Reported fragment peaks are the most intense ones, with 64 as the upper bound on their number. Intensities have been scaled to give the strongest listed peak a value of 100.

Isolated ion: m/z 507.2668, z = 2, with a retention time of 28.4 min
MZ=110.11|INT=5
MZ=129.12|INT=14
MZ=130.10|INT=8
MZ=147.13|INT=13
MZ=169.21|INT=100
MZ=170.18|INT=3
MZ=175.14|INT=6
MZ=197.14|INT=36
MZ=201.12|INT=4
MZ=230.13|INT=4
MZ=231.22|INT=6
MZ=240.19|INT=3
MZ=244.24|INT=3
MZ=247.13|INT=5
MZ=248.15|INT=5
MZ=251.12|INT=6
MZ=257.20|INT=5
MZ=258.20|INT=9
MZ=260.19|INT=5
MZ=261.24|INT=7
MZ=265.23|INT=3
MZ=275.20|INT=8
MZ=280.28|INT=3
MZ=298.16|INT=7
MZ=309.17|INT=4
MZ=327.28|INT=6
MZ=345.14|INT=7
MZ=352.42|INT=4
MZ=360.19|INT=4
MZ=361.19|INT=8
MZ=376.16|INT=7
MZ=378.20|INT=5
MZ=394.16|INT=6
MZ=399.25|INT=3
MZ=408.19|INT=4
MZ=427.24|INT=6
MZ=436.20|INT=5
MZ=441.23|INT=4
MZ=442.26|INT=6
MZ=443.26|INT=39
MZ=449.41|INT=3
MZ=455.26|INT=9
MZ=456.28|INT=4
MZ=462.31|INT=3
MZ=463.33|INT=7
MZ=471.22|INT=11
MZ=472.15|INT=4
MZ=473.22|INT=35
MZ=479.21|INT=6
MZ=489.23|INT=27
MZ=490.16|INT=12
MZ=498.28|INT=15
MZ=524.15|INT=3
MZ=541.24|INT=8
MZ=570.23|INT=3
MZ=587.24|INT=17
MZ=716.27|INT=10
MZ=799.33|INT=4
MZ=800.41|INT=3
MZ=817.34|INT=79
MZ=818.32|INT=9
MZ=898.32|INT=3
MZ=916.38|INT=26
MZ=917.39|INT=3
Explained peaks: 147.13 = y1 +K | 275.20 = y2 +Q | 376.16 = y3 +T | 473.22 = y4 +P | 587.24 = y5 +N | 716.27 = y6 +E | 817.34 = y7 +T | 916.38 = y8 +V | 197.14 = b2 +PV | 298.16 = b3 +T | 427.24 = b4 +E | 541.24 = b5 +N | 129.12 = y1-H2O | 257.20 = y2-H2O | 455.26 = y4-H2O | 570.23 = y5-NH3 | 799.33 = y7-H2O | 898.32 = y8-H2O | 524.15 = b5-NH3 | 169.21 = a2 | 498.28 = precursor-H2O^2 | 818.32 = y7 M+1 | 917.39 = y8 M+1
Putative peptide: PVTENPTQK
Confidence: 0.99
Mods: none; Theoretical neutral mass: 1012.5189 Da; Mass error: +0.1 ppm; Bond coverage: 8 of 8; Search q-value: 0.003; Species: Salmonella phage; Precursor neutral mass: 1012.519 Da

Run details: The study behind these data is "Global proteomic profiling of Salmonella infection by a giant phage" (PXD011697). The biological source of the sample is Salmonella phage SPN3US. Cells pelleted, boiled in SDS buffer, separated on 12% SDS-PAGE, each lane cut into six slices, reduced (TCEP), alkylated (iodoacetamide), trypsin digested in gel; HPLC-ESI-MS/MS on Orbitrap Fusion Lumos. The sample was digested using trypsin. MS instrument: Orbitrap Fusion Lumos. Fragment masses are of low resolution, good to about 0.5 m/z.